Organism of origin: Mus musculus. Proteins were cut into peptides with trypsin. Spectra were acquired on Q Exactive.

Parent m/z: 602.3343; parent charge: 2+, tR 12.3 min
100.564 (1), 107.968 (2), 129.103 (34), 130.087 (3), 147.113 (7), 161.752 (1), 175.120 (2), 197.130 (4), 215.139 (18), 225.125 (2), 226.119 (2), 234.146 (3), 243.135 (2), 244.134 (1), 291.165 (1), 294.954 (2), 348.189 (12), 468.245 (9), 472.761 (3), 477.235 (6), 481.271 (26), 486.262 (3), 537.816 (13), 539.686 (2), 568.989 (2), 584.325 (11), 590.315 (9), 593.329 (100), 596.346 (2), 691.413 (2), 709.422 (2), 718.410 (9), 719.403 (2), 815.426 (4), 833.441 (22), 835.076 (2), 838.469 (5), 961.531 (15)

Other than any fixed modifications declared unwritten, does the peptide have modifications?
Modifications to report: none.

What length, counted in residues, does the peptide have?
It contains 11 residues.

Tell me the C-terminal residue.
K, that is, lysine.

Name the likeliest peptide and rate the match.
EIKDKLEGGSK
Conf.: 99%
Alternatives: none

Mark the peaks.
y1-H2O: 129.103
y1-NH3: 130.087
y1: 147.113
a2: 215.139
b2-H2O: 225.125
y2: 234.146
b2: 243.135
y3: 291.165
y4: 348.189
b4-H2O: 468.245
y9-NH3(2+): 472.761
y5: 477.235
y9(2+): 481.271
b4: 486.262
y10(2+): 537.816
y6: 590.315
precursor-H2O(2+): 593.329
b5-H2O: 596.346
b6-H2O: 709.422
y7: 718.410
y8-H2O: 815.426
y8: 833.441
b7-H2O: 838.469
y9: 961.531

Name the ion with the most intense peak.
m/z 593.329 is labelled precursor-H2O(2+), which refers to the whole peptide after loss of water.